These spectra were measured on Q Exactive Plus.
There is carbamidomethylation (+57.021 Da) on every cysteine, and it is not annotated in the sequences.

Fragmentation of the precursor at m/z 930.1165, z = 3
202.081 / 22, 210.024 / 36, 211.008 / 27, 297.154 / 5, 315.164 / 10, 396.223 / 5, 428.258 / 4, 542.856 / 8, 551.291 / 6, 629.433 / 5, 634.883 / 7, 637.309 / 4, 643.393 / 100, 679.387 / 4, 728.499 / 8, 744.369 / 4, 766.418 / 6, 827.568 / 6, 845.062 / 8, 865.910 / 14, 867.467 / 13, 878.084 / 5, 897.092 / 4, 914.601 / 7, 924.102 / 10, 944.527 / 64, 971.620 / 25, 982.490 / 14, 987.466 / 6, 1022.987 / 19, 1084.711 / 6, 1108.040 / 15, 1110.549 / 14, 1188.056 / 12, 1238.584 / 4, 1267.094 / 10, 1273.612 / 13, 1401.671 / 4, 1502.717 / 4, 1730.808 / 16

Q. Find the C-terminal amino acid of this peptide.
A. Arginine, symbol R.

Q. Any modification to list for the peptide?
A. Negative.

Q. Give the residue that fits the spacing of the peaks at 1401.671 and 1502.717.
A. Gap 101.046: threonine (T), residue mass 101.048.

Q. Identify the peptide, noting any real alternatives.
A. VGVGTCGIADKPMTQYQDTSKYNVR
How sure: 99%

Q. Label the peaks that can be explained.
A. 551.291 [y4] | 679.387 [y5 +K] | 766.418 [y6 +S] | 867.467 [y7 +T] | 982.490 [y8 +D] | 1110.549 [y9 +Q] | 1273.612 [y10 +Y] | 637.309 [y10++] | 1401.671 [y11 +Q] | 1502.717 [y12 +T] | 1730.808 [y14 +PM] | 865.910 [y14++] | 987.466 [y16++ +DK] | 1022.987 [y17++ +A] | 1108.040 [y19++ +GI] | 1188.056 [y20++ +C] | 1238.584 [y21++ +T] | 1267.094 [y22++ +G] | 845.062 [y22+++] | 878.084 [y23+++ +V] | 897.092 [y24+++ +G] | 744.369 [b8] | 396.223 [b5-H2O] | 315.164 [internal ADK]